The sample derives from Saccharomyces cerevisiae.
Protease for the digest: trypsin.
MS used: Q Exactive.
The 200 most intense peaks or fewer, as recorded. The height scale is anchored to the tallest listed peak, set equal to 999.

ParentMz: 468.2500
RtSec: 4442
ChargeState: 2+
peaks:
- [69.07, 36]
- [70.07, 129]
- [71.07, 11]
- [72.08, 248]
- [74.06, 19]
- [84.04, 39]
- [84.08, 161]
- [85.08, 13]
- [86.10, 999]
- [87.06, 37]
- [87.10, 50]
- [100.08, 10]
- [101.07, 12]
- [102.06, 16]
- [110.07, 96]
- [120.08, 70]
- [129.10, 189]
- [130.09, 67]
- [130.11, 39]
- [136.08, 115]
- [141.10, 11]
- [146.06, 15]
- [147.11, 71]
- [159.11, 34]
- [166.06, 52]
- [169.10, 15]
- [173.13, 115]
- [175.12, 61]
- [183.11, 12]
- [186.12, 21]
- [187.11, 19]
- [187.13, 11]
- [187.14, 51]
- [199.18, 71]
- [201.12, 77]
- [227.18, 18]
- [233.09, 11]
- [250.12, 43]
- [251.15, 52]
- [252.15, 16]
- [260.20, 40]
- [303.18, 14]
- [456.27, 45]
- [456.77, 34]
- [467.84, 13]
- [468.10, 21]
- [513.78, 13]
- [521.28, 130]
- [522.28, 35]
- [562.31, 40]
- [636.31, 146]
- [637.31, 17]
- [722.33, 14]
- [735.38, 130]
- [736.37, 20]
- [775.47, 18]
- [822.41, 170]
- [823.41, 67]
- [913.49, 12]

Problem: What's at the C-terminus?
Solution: That is arginine (R).

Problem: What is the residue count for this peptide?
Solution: Residues: 8.

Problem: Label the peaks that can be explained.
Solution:
y1 +R: 175.12
y2 +Q: 303.18
y4 +AF: 521.28
y5 +D: 636.31
y6 +V: 735.38
y7 +S: 822.41
b2 +IS: 201.12
b2-H2O: 183.11
a2: 173.13
SV-CO internal: 159.11
SV-H2O internal: 169.10
SV internal: 187.11
V immonium: 72.08
Q-NH3 immonium: 84.04
L/I immonium: 86.10
Q immonium: 101.07
F immonium: 120.08
L/I immonium iso1: 87.10
y4 iso1: 522.28
y5 iso1: 637.31
y7 iso1: 823.41

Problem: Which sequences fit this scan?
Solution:
1. ISVDAFQR	99%

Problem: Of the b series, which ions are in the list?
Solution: b2.

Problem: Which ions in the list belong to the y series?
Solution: y1, y2, y4, y5, y6 and y7.

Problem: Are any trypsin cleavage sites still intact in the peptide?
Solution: There are none.